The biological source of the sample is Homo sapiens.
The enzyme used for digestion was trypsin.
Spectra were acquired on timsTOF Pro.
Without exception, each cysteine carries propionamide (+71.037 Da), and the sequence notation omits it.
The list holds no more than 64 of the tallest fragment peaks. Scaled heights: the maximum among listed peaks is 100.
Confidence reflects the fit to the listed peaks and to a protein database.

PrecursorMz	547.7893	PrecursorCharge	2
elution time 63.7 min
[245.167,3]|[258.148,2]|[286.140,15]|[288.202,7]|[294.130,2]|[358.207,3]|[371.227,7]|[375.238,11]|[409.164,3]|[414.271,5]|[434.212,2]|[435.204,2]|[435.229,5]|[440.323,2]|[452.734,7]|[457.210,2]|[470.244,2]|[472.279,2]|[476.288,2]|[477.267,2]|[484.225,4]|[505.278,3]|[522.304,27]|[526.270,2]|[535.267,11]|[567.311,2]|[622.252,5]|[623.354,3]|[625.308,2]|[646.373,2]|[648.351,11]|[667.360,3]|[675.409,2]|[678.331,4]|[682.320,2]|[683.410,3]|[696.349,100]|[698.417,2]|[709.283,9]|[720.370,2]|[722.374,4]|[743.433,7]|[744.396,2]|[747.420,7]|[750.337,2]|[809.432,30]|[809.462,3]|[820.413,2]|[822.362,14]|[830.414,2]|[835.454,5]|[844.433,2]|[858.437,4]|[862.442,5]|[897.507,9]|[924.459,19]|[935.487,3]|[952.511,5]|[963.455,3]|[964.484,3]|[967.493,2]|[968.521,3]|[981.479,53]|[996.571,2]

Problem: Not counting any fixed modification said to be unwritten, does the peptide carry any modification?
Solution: The answer is no.

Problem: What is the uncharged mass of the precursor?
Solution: Subtract 1.00728 from the m/z and multiply the result by 2: 1093.564 Da.

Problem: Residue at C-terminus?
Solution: Arginine, written R.

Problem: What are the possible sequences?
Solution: LGDICFSLR - high, 99%

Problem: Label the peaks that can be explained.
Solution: a3 258.148, b3 286.140, y2 288.202, y3-NH3 358.207, y3 375.238, int. ICF 435.204, y4-NH3 505.278, y4 522.304, y5-H2O 678.331, y5 696.349, y6 809.432, y7 924.459, y8 981.479
Probably co-isolated: KLVVENVDVLTQMR, charge 3, m/z 548.65; its peaks: b4 440.323, y4 535.267, y5 648.351, b6 683.410, y6 747.420, y7 862.442, b8 897.507, b9 996.571